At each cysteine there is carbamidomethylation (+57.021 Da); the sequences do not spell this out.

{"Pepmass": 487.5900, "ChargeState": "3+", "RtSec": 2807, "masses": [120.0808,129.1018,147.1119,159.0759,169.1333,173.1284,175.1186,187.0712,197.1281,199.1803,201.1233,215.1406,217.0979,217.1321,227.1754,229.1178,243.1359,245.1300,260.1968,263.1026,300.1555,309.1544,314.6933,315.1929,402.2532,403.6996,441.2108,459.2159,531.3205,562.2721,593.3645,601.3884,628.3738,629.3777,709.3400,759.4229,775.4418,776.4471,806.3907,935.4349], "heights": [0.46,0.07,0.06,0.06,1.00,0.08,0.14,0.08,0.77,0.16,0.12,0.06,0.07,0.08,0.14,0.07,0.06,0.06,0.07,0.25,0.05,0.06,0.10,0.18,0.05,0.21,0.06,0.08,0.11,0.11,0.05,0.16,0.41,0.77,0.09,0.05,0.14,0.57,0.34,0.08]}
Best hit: ADLLLEPFSHYR (99%)
Calculated mass: 1459.7460 Da
Error: +1.5 ppm
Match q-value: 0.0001
From protein: Myosin heavy chain 14 (MYH14, A0AAA9S4Q7)
Position in protein: 412-423
Organism: Bos taurus
Measured neutral mass: 1459.748 Da
Residues whose order the peaks leave open: A1-D2, S9-Y11
Interpreted peaks:
mz,ion
175.1186,y1
562.2721,y4
709.3400,y5
806.3907,y6
403.6996,y6²⁺
935.4349,y7
187.0712,b2
300.1555,b3
459.2159,y7-H2O²⁺
159.0759,a2
120.0808,Imm-F

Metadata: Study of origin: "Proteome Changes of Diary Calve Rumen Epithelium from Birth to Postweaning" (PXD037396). Sample: Bos taurus. Conditions of this sample: strain: Holstein; material: rumen epithelium. The protein sample was treated with trypsin for digestion. Instrument used: Q Exactive HF. Fragmentation used: HCD.